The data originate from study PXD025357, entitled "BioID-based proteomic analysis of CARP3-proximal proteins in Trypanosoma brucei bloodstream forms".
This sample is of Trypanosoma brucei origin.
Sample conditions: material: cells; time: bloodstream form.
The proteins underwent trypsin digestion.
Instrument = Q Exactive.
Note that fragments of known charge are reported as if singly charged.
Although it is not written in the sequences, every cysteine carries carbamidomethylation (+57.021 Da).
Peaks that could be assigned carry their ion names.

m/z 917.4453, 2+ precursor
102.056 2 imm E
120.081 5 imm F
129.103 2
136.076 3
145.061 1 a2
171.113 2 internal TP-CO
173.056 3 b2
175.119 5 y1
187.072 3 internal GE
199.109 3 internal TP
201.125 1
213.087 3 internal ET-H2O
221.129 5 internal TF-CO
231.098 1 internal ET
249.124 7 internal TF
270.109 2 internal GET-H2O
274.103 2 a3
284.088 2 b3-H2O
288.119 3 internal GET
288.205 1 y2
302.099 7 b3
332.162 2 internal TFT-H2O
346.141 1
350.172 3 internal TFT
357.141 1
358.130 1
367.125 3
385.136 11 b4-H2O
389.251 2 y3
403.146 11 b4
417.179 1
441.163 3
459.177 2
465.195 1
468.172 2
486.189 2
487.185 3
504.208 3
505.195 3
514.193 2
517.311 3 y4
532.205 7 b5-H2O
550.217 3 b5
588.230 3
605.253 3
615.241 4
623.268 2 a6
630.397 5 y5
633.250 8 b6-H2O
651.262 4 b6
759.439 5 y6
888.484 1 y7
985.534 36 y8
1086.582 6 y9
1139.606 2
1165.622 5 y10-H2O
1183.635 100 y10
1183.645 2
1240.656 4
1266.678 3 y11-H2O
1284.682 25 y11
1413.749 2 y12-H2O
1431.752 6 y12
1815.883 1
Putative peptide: DGETFTPTPEEIQTIR [secure, 99%]
Modifications: none | Calculated monoisotopic mass: 1832.8792 Da | Error: -1.7 ppm | Bonds covered: 14 of 15 | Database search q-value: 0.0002 | Protein match: PIH1 N-terminal domain-containing protein (Tb10.389.0670, Q388W0) | Residues: 15-30 | Organism: Trypanosoma brucei | Measured neutral mass: 1832.876 Da